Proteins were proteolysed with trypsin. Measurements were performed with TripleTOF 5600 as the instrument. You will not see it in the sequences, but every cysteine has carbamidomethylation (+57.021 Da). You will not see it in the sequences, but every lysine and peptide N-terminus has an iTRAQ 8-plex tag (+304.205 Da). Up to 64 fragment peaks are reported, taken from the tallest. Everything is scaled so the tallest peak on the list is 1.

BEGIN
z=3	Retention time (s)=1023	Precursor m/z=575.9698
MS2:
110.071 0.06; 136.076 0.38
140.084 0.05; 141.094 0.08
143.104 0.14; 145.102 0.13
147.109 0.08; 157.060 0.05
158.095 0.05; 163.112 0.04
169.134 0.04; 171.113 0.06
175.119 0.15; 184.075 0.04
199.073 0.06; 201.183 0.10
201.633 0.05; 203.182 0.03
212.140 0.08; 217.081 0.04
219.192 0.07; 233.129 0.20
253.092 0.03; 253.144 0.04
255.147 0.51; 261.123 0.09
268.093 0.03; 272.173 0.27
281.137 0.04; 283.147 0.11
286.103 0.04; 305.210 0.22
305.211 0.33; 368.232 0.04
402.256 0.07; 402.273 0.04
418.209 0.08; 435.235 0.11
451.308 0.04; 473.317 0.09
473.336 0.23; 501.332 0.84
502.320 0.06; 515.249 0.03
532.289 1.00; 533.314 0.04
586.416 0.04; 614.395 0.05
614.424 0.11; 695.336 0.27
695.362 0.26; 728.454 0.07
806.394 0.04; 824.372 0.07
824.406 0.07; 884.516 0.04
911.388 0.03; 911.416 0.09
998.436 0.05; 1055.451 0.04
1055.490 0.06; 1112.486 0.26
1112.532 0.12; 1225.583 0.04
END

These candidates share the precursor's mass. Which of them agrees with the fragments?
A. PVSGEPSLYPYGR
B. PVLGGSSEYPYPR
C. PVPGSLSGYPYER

Choice B, PVLGGSSEYPYPR. For the b and y ions, the match counts are 4 for A, 14 for B and 4 for C.

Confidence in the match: very strong
Assignments: 175.119 y1 | 272.173 y2 | 435.235 y3 | 532.289 y4 | 695.362 y5 | 824.406 y6 | 911.416 y7 | 1055.490 y9 | 1112.486 y10 | 1225.583 y11 | 402.273 b1 | 501.332 b2 | 614.424 b3 | 728.454 b5 | 158.095 y1-NH3 | 255.147 y2-NH3 | 418.209 y3-NH3 | 806.394 y6-H2O | 884.516 b7-H2O | 473.336 a2 | 586.416 a3 | 171.113 int LG | 199.073 int SE-H2O | 217.081 int SE | 233.129 int YP-CO | 261.123 int YP | 136.076 Y immonium | 305.211 intact tag